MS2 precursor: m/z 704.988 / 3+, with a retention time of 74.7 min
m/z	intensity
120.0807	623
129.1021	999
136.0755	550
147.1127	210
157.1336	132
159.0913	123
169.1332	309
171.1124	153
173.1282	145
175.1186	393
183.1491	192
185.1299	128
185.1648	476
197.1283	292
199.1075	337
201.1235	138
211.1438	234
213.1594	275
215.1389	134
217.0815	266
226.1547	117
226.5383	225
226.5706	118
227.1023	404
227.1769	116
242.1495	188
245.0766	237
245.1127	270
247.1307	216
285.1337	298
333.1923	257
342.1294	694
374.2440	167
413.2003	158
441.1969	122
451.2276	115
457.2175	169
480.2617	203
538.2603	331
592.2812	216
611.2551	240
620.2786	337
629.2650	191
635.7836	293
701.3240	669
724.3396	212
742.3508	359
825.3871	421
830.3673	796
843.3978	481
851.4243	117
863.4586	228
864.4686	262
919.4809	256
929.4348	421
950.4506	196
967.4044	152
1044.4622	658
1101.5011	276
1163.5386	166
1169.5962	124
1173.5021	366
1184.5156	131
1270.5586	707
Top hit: FHN[Deamidated]GATLTPEDVEYSFER
Estimated probability: 0.95
Elemental formula: C94H133N23O33
Monoisotopic mass: 2111.9436 Da
Bond coverage: 12 of 17
From protein: ABC-type dipeptide transport system, periplasmic component (Ferpe_2007, H9UEW1)
Protein positions: 102-119
Species: Fervidobacterium pennivorans
Residues whose order the peaks leave open: F1-H2, N3-T6, F16-E17
Fragment matches: y6 = 830.37 | y10 = 1270.56 | internal-PED = 342.13 | y5 = 701.32 | y8 = 1044.46 | immonium F = 120.08 | immonium Y = 136.08 | b8 = 843.40 | y7 = 929.43 | b8-H2O = 825.39 | internal-PE = 227.10 | y1 = 175.12 | y9 = 1173.50 | b7 = 742.35 | internal-TP = 199.11 | y4 = 538.26 | b2 = 285.13 | y10++ = 635.78 | internal-TL-H2O = 197.13 | internal-ED-CO = 217.08 | b6-H2O = 611.26 | internal-ED = 245.08 | b7-H2O = 724.34 | b6 = 629.27 | b8-H2O++ = 413.20 | internal-TP-CO = 171.11 | internal-TL = 215.14 | b11 = 1184.52 | internal-PEDV = 441.20 | y3 = 451.23

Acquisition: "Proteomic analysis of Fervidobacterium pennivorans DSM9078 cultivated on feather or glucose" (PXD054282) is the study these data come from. Organism: Fervidobacterium pennivorans DSM 9078. Conditions of this sample: strain: DSM 9078; genome: CP003260. Digestion of the proteins employed trypsin. The instrument in this experiment was Orbitrap Exploris 480.